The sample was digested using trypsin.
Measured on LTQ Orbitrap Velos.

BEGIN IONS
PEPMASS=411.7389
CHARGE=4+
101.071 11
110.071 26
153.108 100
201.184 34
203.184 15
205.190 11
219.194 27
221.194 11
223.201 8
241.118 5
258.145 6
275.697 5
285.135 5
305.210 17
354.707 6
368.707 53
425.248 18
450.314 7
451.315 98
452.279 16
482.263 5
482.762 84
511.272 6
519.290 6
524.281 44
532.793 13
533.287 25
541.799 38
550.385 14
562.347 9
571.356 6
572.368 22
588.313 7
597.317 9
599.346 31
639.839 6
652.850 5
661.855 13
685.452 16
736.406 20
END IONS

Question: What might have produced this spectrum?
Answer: [iTRAQ8plex]-FFHIDTQK[iTRAQ8plex]
Conf.: confident, 99%

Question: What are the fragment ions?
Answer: 101.071 Imm-Q; 110.071 Imm-H; 285.135 int(FH); 305.210 tag ion; 368.707 b3++; 425.248 b4++; 451.315 y1; 452.279 b1; 482.762 b5++; 524.281 b6-H2O++; 533.287 b6++; 562.347 y2-NH3; 571.356 a2; 588.313 b7-H2O++; 597.317 b7++; 599.346 b2; 736.406 b3

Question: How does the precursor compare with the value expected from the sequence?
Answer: m/z (calc) = 411.7396; error = -1.7 ppm.

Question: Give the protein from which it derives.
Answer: MIR domain-containing protein (PTTT1_LOCUS23279, A0A8J9S5C5), residues 145 to 152.